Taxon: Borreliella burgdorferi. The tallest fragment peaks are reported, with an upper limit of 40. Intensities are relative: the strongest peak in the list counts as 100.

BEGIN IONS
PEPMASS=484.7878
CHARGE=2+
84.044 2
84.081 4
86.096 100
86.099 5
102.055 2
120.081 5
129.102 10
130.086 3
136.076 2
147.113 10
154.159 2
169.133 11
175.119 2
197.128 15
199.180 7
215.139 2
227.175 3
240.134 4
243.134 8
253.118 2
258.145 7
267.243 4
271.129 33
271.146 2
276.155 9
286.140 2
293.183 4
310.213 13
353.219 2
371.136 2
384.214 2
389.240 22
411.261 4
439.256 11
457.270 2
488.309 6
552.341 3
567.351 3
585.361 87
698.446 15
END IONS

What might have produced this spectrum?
{"(+42.01)-EVLPILDK": "confident"}

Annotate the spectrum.
84.044 is immonium E-H2O; 84.081 is immonium K-NH3; 86.096 is immonium L/I; 102.055 is immonium E; 129.102 is y1-H2O; 130.086 is y1-NH3; 147.113 is y1; 199.180 is internal IL-CO; 227.175 is internal IL; 243.134 is a2; 253.118 is b2-H2O; 271.129 is b2; 293.183 is y5^2; 310.213 is internal VLP; 384.214 is b3; 439.256 is internal PILD; 488.309 is y4; 567.351 is y5-H2O; 585.361 is y5; 698.446 is y6

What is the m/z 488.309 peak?
mz=488.309; ion=y4; description=the last 4 residues (ILDK), charge 1+

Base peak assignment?
m/z 86.096 is due to immonium L/I, that is, the immonium ion of leucine or isoleucine.

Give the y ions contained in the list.
y1, y4, y5 and y6.